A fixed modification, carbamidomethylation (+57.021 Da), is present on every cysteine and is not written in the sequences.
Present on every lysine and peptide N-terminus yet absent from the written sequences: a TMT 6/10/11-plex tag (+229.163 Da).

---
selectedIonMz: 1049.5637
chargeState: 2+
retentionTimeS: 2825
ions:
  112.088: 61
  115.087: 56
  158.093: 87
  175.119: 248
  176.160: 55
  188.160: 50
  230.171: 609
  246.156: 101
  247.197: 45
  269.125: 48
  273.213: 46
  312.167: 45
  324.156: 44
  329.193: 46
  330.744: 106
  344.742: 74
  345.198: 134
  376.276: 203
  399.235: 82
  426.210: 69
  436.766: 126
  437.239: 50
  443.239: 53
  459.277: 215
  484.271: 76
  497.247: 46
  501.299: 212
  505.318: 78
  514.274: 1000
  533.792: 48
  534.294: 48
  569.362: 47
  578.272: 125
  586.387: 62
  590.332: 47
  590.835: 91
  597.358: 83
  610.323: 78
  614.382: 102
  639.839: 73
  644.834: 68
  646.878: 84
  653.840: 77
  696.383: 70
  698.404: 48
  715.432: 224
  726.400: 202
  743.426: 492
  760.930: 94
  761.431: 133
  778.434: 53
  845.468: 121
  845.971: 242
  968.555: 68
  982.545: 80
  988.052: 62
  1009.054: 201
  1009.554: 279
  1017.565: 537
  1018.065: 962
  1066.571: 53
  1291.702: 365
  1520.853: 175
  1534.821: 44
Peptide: DRLEPPELILDANM[Oxidation]AR
Confidence: confident, 99%
Formula: C87[13C]4H153N24[15N]O29S
Calculated monoisotopic mass: 2097.1091 Da
Matched intensity: 69%
Order taken from the database: P5-E7, L10-D11, A12-M14
Ion assignments: {"514.274": "y5-CH4SO+", "1018.065": "prec-CH4SO++ isotope", "230.171": "intact tag", "1017.565": "prec-CH4SO++", "743.426": "b4+", "1291.702": "y12-CH4SO+", "175.119": "y1+", "715.432": "a4+", "501.299": "b2+", "726.400": "b4-NH3+", "1520.853": "b11+", "345.198": "b1+", "761.431": "b11++ isotope", "578.272": "y5+", "614.382": "b3+", "246.156": "y2+", "760.930": "b11++", "158.093": "y1-NH3+", "646.878": "b9++", "597.358": "b3-NH3+", "399.235": "int RLE", "484.271": "b2-NH3+", "968.555": "y9-CH4SO+", "586.387": "a3+", "112.088": "imm. R-NH3", "1066.571": "b7+", "443.239": "y4-CH4SO+", "437.239": "int LEPP", "590.332": "b8++", "329.193": "y3-CH4SO+", "324.156": "int EPP"}

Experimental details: Organism of origin: Mus musculus. The sample was digested using trypsin. Fragment spectra were generated by HCD and measured on Q Exactive.